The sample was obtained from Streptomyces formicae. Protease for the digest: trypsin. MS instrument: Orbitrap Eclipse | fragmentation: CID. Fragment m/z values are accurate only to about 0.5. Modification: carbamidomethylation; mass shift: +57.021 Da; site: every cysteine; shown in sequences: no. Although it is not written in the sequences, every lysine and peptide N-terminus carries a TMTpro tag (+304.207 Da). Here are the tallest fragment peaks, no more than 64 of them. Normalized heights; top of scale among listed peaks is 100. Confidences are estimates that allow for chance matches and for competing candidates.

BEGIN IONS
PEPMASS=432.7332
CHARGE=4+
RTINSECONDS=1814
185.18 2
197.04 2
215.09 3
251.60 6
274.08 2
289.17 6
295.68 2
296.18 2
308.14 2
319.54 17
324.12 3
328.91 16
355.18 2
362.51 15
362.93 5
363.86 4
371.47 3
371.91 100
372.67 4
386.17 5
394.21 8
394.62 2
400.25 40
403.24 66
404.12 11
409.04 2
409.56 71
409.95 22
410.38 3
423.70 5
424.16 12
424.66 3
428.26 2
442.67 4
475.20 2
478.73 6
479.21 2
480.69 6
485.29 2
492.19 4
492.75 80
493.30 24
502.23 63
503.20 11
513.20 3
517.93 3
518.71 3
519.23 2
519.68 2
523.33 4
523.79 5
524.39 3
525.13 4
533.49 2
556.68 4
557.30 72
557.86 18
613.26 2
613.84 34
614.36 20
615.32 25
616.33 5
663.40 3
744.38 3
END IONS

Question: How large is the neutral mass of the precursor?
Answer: 1726.904 Da, calculated as (m/z − 1.00728) × 4.

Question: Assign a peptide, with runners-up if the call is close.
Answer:
- ERQEHELVNNR (prob. 99%)

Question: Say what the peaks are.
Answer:
289.17,y2+
308.14,y5++
328.91,b5+++
403.24,y3+
404.12,y3+ 13C
409.56,b7+++
424.16,b4++
492.75,b5++
502.23,y4+
503.20,y4+ 13C
557.30,b6++
613.84,b7++
615.32,y5+
616.33,y5+ 13C
663.40,b8++
744.38,y6+

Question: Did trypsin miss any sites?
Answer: Missed sites: 1, after R2.

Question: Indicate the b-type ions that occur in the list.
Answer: b4, b5, b6, b7 and b8.